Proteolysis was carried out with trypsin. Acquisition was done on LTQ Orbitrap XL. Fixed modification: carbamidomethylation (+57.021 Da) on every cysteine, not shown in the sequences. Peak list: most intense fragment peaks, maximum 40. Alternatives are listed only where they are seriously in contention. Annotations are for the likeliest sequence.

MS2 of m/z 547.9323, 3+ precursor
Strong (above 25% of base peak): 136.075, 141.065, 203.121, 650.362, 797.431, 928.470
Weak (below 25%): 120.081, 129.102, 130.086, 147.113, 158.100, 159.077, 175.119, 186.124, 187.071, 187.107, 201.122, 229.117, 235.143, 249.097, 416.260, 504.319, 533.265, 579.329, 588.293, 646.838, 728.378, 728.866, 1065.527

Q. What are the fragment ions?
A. 416.260: y3 +LRQ, 579.329: y4 +Y, 650.362: y5 +A, 797.431: y6 +F, 928.470: y7 +M, 1065.527: y8 +H, 533.265: y8++, 646.838: y10++ +VQ, 187.071: b2 +AD, 159.077: a2, 120.081: immonium F, 136.075: immonium Y

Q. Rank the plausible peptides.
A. ADYVQHMFAYLRQ
Conf.: 0.99